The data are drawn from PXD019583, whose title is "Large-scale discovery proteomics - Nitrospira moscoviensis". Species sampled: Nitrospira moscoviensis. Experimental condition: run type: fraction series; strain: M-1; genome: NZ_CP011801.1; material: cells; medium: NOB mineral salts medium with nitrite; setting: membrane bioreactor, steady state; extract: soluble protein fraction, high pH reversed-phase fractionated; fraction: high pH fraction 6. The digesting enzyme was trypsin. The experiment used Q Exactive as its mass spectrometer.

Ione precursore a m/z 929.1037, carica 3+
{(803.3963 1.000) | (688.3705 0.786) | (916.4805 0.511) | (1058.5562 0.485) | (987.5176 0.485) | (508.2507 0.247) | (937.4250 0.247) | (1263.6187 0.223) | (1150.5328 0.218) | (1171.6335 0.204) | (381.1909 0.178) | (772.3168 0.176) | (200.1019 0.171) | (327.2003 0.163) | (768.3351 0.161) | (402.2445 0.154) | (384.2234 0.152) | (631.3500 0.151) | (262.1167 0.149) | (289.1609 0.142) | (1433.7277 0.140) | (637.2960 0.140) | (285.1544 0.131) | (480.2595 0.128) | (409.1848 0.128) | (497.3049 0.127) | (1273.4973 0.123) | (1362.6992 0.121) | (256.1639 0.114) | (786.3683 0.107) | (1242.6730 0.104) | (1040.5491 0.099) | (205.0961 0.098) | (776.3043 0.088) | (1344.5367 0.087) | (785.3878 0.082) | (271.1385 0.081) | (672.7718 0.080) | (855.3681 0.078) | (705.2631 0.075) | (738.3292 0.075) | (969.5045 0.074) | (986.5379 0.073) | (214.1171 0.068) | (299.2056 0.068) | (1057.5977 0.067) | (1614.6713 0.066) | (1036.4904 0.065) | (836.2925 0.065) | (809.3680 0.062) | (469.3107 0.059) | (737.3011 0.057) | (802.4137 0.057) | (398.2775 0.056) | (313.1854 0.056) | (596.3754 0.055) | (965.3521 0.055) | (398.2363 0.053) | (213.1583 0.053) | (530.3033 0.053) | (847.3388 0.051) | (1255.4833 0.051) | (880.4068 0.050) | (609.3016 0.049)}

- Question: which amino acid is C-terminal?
  R, that is, arginine.

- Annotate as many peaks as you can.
  803.3963 is y8 | 688.3705 is y7 | 916.4805 is y9 | 1058.5562 is y11 | 987.5176 is y10 | 508.2507 is b5 | 1171.6335 is y12 | 381.1909 is a4 | 200.1019 is int. AQ | 327.2003 is int. AAIA | 768.3351 is b7 | 402.2445 is y4 | 384.2234 is int. QAAI | 631.3500 is y6 | 262.1167 is b3 | 289.1609 is y3 | 637.2960 is b6 | 480.2595 is a5 | 409.1848 is b4 | 1273.4973 is b12 | 256.1639 is int. AAI | 786.3683 is y8-17 | 1242.6730 is y13 | 1040.5491 is y11-18 | 205.0961 is b2 | 1344.5367 is b13 | 785.3878 is y8-18 | 271.1385 is int. AQA | 855.3681 is b8 | 969.5045 is y10-18 | 1614.6713 is b16 | 530.3033 is y5 | 1255.4833 is b12-18 | 609.3016 is a6

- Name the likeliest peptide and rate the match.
  - GFGFVEMSSDSEAQAAIAALN[Deamidated]GTQLGGR, probability 99%